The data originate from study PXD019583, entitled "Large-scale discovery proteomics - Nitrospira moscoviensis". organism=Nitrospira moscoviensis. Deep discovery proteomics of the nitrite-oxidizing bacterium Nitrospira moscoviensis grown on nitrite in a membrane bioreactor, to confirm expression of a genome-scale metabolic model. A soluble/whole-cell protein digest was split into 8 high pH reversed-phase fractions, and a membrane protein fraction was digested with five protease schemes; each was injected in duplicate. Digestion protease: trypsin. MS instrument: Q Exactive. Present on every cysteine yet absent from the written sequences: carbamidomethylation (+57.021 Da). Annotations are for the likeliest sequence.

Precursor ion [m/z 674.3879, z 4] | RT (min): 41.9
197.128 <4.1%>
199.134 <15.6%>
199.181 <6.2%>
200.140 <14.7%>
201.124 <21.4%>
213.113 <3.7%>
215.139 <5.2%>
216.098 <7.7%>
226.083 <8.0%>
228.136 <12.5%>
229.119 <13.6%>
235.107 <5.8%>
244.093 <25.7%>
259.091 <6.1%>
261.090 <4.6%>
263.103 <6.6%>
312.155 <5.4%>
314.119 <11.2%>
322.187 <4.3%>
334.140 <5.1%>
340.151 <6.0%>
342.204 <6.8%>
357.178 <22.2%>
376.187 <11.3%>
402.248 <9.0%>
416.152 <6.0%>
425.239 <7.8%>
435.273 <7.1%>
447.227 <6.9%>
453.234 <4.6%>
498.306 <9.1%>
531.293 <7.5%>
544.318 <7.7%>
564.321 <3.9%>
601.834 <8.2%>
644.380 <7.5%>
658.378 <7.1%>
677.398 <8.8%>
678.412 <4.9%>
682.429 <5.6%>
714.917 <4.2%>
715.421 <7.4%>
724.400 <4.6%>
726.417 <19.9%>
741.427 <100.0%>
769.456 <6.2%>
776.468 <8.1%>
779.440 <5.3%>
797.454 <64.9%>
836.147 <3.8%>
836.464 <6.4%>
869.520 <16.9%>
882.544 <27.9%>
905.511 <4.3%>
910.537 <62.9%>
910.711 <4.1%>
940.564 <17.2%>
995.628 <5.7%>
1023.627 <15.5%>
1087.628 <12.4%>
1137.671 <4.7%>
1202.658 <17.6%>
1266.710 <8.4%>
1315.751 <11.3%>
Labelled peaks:
* 402.248 = y3
* 531.293 = y4
* 644.380 = y5
* 741.427 = y6
* 869.520 = y7
* 940.564 = y8
* 1087.628 = y9
* 544.318 = y9^2+
* 1202.658 = y10
* 601.834 = y10^2+
* 1315.751 = y11
* 658.378 = y11^2+
* 714.917 = y12^2+
* 779.440 = y13^2+
* 836.464 = y14^2+
* 229.119 = b2
* 342.204 = b3
* 498.306 = b4
* 726.417 = b6
* 797.454 = b7
* 910.537 = b8
* 1023.627 = b9
* 1137.671 = b10
* 1266.710 = b11
* 724.400 = y6-17
* 201.124 = a2
* 769.456 = a7
* 882.544 = a8
* 995.628 = a9
* 200.140 = AK internal
* 216.098 = NE-28 internal
* 226.083 = NE-18 internal
* 228.136 = LN internal
* 235.107 = DF-28 internal
* 244.093 = NE internal
* 263.103 = DF internal
* 334.140 = DFA internal
* 357.178 = LNE internal
* 376.187 = LDF internal
* 447.227 = LDFA internal
Proposed sequence: DLIRVEAILNEILDFAKPLELNR, near certain
Chemical formula: C122H204N32O36
Mass error: +4.0 ppm
Matched intensity: 81%
Bond coverage: 18 of 22
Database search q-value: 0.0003
Measured neutral mass: 2693.522 Da